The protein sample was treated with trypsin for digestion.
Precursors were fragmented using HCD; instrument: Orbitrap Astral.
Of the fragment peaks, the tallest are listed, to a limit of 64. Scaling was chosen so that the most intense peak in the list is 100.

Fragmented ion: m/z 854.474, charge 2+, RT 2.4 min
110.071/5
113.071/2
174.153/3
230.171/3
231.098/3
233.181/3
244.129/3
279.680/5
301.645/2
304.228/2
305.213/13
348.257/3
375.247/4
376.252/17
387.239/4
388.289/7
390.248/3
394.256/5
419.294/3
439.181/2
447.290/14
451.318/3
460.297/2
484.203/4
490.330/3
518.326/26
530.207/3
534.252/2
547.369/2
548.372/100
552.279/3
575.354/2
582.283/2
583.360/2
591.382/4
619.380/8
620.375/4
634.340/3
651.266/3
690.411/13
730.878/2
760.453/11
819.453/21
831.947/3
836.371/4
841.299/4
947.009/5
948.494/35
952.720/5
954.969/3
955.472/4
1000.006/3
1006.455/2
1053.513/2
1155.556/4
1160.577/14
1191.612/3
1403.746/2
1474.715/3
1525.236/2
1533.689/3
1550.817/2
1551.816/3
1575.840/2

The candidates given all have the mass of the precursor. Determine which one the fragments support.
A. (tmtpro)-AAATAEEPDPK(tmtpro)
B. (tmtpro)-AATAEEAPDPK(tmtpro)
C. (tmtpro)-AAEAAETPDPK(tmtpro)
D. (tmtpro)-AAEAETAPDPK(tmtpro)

A, i.e. (tmtpro)-AAATAEEPDPK(tmtpro).

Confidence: 99%
Annotation: {"AAT internal": 244.129, "whole tag": 305.213, "a1": 348.257, "b1": 376.252, "a2": 419.294, "EPDP internal": 439.181, "b2": 447.290, "y1": 451.318, "a3": 490.330, "b3": 518.326, "y2": 548.372, "a4": 591.382, "b4": 619.380, "b5": 690.411, "y4": 760.453, "b6": 819.453, "b7": 948.494, "b9": 1160.577}